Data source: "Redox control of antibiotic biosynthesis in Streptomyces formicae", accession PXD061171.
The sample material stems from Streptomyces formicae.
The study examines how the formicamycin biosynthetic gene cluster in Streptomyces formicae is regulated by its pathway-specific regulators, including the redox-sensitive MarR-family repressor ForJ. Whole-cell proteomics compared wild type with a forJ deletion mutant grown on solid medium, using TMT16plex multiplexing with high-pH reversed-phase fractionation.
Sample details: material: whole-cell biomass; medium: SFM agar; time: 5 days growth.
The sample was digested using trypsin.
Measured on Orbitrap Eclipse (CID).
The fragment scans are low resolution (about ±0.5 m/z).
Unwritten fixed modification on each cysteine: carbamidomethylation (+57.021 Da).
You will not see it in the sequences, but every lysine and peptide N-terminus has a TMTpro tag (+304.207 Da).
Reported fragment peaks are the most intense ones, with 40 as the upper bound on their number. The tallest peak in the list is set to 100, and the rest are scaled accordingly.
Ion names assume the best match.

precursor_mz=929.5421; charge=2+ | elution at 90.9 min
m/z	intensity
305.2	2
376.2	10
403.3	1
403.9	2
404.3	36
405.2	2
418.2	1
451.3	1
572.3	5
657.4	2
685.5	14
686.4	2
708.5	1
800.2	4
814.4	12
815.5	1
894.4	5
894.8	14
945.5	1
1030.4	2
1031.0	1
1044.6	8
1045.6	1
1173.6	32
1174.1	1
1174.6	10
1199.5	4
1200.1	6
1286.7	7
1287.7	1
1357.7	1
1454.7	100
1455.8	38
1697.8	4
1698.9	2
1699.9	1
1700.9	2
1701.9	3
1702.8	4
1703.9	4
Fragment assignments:
* 418.2 = y4
* 814.4 = y8
* 1173.6 = y11
* 1286.7 = y12
* 1454.7 = y14
* 404.3 = b1
* 572.3 = b3
* 685.5 = b4
* 945.5 = b6
* 1044.6 = b7
* 376.2 = a1
* 405.2 = b1 M+1
* 686.4 = b4 M+1
* 815.5 = y8 M+1
* 1045.6 = b7 M+1
* 1287.7 = y12 M+1
* 1455.8 = y14 M+1
Sequence: VPALPYVPGLEVSGR, 0.99
Molecular formula: C80[13C]7H141N19[15N]2O23 | Share of listed intensity explained: 77% | Protein match: Quinone oxidoreductase (KY5_4594c, A0A291QDC8) | Protein positions: 53-67 | Species: Streptomyces formicae | Neutral mass: 1857.070 Da | Stretches of unproven order: P2-A3, P5-Y6, P8-E11, V12-R15